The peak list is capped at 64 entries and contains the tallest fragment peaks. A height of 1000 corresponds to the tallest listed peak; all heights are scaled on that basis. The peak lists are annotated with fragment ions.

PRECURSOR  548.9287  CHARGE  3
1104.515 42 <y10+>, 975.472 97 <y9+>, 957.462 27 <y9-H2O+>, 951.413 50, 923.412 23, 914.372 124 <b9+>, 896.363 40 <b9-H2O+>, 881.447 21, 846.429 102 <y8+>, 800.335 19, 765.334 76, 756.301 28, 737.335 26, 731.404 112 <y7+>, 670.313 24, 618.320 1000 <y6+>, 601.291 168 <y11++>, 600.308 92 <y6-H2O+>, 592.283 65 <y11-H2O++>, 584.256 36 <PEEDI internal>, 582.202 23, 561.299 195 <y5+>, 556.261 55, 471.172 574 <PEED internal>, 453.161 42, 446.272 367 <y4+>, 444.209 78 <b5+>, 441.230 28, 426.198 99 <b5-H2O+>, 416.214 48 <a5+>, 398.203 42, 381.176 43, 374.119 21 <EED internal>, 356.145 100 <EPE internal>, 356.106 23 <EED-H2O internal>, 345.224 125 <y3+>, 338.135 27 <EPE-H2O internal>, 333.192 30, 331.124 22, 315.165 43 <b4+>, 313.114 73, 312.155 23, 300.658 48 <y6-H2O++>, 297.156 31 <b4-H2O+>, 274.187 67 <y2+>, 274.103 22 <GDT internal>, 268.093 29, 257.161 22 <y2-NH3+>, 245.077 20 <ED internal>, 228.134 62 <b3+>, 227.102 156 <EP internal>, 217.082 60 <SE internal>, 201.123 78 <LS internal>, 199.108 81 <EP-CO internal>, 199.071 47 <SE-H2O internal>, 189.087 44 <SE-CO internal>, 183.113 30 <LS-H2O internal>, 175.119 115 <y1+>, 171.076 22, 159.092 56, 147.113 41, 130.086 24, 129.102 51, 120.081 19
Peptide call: GGLSEPEEDIGDTAVR [almost certain, 99%]
PTMs: none | Calculated monoisotopic mass: 1643.7639 Da | Precursor mass error: +0.3 ppm | Taxon: Homo sapiens | Precursor neutral mass: 1643.764 Da

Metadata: The material is from Homo sapiens. Fragmentation was carried out by HCD.